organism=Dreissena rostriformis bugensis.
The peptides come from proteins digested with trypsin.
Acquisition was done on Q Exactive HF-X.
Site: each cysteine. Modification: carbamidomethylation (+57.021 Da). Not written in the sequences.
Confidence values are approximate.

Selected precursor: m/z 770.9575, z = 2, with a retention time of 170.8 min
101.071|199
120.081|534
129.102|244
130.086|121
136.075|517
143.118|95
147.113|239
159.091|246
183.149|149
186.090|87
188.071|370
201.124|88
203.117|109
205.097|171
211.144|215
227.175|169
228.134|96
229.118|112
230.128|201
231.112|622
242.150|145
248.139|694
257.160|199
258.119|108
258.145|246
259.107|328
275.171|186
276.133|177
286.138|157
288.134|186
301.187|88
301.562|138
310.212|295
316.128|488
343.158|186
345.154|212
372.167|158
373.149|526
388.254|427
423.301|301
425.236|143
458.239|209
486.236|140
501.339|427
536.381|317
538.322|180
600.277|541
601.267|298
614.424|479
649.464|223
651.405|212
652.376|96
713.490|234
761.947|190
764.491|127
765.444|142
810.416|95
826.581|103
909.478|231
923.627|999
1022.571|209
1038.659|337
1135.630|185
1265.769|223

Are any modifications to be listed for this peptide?
No.

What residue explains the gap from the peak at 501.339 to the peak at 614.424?
The residue mass of leucine or isoleucine (L/I) is 113.084, which matches the gap of 113.085.

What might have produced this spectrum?
1) QFGGLDPLVLLLQK	99%

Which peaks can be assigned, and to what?
- y1, 147.113
- y2, 275.171
- y3, 388.254
- y4, 501.339
- y5, 614.424
- y6, 713.490
- y7, 826.581
- y8, 923.627
- y9, 1038.659
- y12, 1265.769
- b2, 276.133
- y1-H2O, 129.102
- y1-NH3, 130.086
- y2-H2O, 257.160
- y2-NH3, 258.145
- b2-NH3, 259.107
- b3-NH3, 316.128
- b4-H2O, 372.167
- b4-NH3, 373.149
- b5-NH3, 486.236
- b6-H2O, 600.277
- b6-NH3, 601.267
- b8-H2O, 810.416
- b9-H2O, 909.478
- b10-H2O, 1022.571
- a1, 101.071
- a2, 248.139
- p-H2O++, 761.947
- internal PL-CO, 183.149
- internal LD-CO, 201.124
- internal FG, 205.097
- internal PL, 211.144
- internal LL, 227.175
- internal GGL, 228.134
- internal LD, 229.118
- internal LQ, 242.150
- internal GLD, 286.138
- internal PLV, 310.212
- internal GGLD, 343.158
- internal DPLV, 425.236
- internal PLVLL, 536.381
- internal PLVLLL, 649.464
- immonium F, 120.081

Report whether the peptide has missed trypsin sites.
Missed cleavages: none.

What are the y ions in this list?
y1, y2, y3, y4, y5, y6, y7, y8, y9 and y12.

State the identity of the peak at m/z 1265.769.
mz=1265.769; ion=y12; description=the last 12 residues (GGLDPLVLLLQK), charge 1+